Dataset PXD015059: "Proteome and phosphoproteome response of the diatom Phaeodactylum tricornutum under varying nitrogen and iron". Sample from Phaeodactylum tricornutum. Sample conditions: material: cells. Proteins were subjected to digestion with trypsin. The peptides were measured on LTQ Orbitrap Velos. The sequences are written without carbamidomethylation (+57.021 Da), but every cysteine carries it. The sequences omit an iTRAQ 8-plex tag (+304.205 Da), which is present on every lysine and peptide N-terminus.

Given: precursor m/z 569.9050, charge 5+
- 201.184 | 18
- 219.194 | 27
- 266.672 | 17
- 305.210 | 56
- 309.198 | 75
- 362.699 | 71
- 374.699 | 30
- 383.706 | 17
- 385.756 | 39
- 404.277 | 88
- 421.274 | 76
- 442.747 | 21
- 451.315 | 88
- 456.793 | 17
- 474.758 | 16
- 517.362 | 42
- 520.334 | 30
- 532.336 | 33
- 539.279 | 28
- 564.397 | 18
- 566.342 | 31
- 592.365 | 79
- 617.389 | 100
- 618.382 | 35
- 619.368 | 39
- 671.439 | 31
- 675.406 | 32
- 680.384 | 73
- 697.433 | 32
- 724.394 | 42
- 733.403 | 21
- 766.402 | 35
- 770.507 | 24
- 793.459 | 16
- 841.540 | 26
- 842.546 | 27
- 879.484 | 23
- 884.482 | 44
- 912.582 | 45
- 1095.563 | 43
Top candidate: VQSM[Oxidation]LSEFFNGKEP[Oxidation]CK (90%)
Mods: oxidation on M4 and oxidation on P14 | Monoisotopic mass: 2844.4918 Da | Matched intensity: 32% | Cleavages seen: 8 of 15 | Source protein: Protein heat shock protein Hsp70 (HSP70A, B7FQ84) | Organism: Phaeodactylum tricornutum | Measured neutral mass: 2844.489 Da
Fragment assignments: 305.21 [intact tag]; 362.70 [y(3)^2+]; 404.28 [b(1)]; 451.32 [y(1)]; 532.34 [b(2)]; 619.37 [b(3)]; 724.39 [y(3)]; 766.40 [b(4)]; 879.48 [b(5)]; 1095.56 [b(7)]